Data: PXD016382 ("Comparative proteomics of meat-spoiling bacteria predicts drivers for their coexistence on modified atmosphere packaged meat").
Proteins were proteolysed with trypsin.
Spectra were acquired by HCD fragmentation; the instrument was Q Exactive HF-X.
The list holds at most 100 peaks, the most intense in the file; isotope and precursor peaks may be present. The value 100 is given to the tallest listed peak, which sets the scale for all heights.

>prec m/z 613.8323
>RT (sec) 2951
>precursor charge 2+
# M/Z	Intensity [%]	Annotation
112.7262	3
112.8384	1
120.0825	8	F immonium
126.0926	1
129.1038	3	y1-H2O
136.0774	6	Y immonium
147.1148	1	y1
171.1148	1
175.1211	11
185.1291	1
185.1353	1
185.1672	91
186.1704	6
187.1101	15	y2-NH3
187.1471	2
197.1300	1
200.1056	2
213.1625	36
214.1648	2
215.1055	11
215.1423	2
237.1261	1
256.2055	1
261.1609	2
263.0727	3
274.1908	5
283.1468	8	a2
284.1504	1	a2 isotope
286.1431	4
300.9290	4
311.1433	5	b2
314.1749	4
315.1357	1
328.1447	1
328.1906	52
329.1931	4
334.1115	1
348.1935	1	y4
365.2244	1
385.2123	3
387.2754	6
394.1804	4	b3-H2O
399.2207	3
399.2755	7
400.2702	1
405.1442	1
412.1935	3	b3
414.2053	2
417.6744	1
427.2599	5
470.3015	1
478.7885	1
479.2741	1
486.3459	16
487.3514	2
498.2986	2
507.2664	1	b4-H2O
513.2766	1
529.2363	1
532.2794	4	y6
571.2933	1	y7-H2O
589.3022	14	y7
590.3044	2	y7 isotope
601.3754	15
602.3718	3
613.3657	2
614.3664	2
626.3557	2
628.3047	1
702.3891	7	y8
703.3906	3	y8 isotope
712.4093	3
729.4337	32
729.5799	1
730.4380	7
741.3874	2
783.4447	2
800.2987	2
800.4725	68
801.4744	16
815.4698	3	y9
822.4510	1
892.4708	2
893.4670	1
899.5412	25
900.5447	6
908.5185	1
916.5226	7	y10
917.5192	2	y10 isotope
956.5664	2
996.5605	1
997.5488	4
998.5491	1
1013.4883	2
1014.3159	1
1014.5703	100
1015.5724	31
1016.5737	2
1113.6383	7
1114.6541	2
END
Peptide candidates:
* FYTLLGPSGSGK	90%
Chemical formula: C57H87N13O17
Error: +12.8 ppm
Intensity explained: 13%
Backbone bonds with an ion: 7 of 11
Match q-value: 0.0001
Order not fixed by the main ion series: F1-Y2, P7-S8, G9-G11
Another precursor seems to contribute: LVDVAQDVIVR, 2+, precursor 613.87. Ions: y1 175.1211 | b2 213.1625 | y2 274.1908 | b3 328.1906 | y3 387.2754 | b4 427.2599 | y4 486.3459 | b5 498.2986 | y5 601.3754 | b6 626.3557 | y6 729.4337 | b7 741.3874 | y7 800.4725 | y8 899.5412 | y9 1014.5703 | y10 1113.6383